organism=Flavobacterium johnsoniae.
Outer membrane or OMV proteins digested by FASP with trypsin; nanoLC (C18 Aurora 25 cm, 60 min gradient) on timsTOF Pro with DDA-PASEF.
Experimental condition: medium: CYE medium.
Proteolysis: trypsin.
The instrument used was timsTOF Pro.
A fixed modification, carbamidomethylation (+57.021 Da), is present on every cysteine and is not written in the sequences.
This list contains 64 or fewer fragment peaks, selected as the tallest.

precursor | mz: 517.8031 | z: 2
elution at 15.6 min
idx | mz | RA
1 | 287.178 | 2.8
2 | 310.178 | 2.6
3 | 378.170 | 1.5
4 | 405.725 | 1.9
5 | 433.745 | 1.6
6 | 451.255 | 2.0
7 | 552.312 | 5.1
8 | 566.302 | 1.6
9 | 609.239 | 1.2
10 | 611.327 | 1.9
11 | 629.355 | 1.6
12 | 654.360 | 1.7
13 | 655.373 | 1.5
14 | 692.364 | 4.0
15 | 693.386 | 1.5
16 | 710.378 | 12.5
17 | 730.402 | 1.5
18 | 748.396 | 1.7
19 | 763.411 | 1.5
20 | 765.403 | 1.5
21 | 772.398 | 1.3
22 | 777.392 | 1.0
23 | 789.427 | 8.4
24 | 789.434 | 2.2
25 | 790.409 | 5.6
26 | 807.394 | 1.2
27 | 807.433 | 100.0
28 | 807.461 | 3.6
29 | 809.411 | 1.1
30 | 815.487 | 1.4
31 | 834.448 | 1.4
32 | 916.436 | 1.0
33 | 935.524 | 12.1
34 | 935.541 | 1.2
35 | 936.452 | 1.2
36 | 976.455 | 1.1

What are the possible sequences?
* VKPGTYTIR 0.99

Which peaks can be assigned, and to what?
552.31 [y4], 710.38 [y6], 807.43 [y7], 935.52 [y8], 692.36 [y6-H2O], 789.43 [y7-H2O], 790.41 [y7-NH3]

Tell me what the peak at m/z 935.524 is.
The peak at m/z 935.524 is the ion y8, which here means the last 8 residues (KPGTYTIR), charge 1+.

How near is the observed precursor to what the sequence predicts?
m/z calculated: 517.8033. Resulting error: -0.4 ppm.

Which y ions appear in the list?
y4, y6, y7 and y8.